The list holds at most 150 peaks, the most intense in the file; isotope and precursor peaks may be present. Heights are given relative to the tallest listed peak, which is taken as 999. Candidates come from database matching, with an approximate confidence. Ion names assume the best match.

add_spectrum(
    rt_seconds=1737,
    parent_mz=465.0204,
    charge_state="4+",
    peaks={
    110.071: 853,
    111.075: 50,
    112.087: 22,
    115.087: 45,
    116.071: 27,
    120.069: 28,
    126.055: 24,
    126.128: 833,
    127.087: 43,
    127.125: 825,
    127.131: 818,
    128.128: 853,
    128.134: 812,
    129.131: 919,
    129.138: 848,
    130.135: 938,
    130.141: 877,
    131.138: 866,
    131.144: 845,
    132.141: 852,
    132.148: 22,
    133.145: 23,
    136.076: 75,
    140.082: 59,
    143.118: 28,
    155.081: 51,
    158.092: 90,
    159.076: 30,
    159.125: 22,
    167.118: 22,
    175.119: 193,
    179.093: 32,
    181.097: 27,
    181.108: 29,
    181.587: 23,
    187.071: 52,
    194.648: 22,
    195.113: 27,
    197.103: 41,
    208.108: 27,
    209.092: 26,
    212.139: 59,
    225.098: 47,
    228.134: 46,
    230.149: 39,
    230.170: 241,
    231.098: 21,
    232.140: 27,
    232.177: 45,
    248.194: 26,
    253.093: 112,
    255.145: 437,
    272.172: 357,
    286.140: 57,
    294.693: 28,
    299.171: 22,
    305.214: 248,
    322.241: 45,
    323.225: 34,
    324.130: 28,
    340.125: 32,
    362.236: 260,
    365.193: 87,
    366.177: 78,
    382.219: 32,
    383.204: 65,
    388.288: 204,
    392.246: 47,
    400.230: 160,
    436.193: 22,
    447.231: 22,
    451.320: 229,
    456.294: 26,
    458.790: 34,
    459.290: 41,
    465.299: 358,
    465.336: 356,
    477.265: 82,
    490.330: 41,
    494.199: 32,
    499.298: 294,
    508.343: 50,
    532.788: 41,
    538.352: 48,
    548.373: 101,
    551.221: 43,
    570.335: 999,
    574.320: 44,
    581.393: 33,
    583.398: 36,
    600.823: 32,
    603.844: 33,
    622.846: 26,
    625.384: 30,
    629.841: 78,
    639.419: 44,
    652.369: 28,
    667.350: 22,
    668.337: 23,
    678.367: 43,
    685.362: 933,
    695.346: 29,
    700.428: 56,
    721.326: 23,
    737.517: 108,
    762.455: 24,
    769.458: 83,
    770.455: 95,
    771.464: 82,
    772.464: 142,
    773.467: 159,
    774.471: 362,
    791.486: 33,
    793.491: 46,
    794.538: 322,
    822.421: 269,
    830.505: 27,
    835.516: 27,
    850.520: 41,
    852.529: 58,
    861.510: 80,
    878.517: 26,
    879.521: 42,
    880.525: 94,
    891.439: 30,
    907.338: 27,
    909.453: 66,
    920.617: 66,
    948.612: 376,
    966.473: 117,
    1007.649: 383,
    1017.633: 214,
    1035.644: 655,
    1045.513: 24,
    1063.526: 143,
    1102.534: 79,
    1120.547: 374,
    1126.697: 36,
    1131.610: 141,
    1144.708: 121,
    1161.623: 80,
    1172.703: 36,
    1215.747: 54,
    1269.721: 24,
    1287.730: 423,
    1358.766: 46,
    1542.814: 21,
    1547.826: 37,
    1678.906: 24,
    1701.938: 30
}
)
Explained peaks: 570.335 (y5); 130.135 (reporter); 685.362 (y6); 129.131 (reporter); 130.141 (reporter); 131.138 (reporter); 110.071 (immonium H); 128.128 (reporter); 132.141 (reporter); 129.138 (reporter); 131.144 (reporter); 126.128 (reporter); 127.125 (reporter); 127.131 (reporter); 128.134 (reporter); 1035.644 (b5); 255.145 (y2-NH3); 1287.730 (b7); 1007.649 (a5); 948.612 (b4); 1120.547 (y11); 272.172 (y2); 794.538 (b2); 499.298 (y4); 822.421 (y7); 305.214 (cleaved tag); 1017.633 (b5-H2O); 175.119 (y1); 400.230 (y3); 1063.526 (y10); 1144.708 (a6); 966.473 (y9); 253.093 (internal HD); 737.517 (b1); 158.092 (y1-NH3); 1102.534 (y11-H2O); 920.617 (a4); 909.453 (y8); 383.204 (y3-NH3); 286.140 (internal DAV); 187.071 (internal DA); 155.081 (internal GP); 111.075 (immonium H isotope); 225.098 (internal SH); 228.134 (internal VQ); 1358.766 (b8); 127.087 (internal GP-CO); 197.103 (internal SH-CO); 1172.703 (b6); 382.219 (y3-H2O); 494.199 (internal PGSHD); 340.125 (internal SHD); 891.439 (y8-H2O); 159.076 (internal DA-CO); 324.130 (internal HDA); 1269.721 (b7-H2O); 1045.513 (y10-H2O); 668.337 (y6-NH3); 133.145 (reporter); 132.148 (reporter); 299.171 (internal AVQ); 112.087 (immonium R-NH3); 667.350 (y6-H2O)
Proposed peptide: [TMTpro]-K[TMTpro]GPGSHDAVQPR (prob. 99%)
Theoretical neutral mass: 1856.0514 Da | Matched intensity: 77% | Cleavages seen: 11 of 11 | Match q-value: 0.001 | From protein: RalBP1-associated Eps domain-containing protein 1 (Reps1, O54916) | Taxon: Mus musculus | Observed mass: 1856.052 Da

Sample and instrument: Taxon: Mus musculus. Conditions of this sample: material: chondrocytes; extract: total protein (unenriched); fraction: 08. The peptides result from digestion with trypsin. Run on Orbitrap Fusion Lumos.